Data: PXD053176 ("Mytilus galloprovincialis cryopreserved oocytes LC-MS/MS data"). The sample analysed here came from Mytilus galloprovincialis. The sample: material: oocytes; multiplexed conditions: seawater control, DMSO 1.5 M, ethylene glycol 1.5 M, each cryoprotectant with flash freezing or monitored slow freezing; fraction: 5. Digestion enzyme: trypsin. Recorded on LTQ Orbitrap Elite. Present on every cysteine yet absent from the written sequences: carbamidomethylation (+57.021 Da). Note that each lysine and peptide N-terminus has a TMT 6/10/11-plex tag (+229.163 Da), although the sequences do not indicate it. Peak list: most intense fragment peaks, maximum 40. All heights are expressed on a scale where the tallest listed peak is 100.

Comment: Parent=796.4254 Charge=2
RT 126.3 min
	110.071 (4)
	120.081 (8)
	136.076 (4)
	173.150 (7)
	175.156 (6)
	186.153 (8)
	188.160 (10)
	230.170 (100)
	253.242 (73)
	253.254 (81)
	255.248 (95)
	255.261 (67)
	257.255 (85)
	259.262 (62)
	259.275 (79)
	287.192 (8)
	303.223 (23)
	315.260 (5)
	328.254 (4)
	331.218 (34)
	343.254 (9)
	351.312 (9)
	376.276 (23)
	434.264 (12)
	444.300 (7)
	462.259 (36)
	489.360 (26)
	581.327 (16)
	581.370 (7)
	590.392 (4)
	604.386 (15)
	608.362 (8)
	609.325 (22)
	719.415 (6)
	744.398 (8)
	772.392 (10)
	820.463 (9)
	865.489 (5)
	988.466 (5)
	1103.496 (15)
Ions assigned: 230.170 cleaved tag, 462.259 b2, 331.218 b1, 489.360 y2, 376.276 y1, 303.223 a1, 609.325 b3, 581.327 a3, 604.386 y3, 1103.496 b7, 434.264 a2, 772.392 b4, 820.463 y5, 120.081 Imm-F, 744.398 a4, 719.415 y4, 988.466 b6, 136.076 Imm-Y
Likeliest peptide: TMFYTDDLK
Reliability: 99%
Chemical formula: C67[13C]8H116N12[15N]2O21S | Calculated monoisotopic mass: 1590.8369 Da | Mass error: -0.4 ppm | Intensity explained: 37% | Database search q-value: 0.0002 | Protein: NADH dehydrogenase [ubiquinone] 1 alpha subcomplex subunit 12 (MGAL_10B021962, A0A8B6F1J8) | Residues: 30-38 | Precursor neutral mass: 1590.836 Da | Residues the ladder does not order: none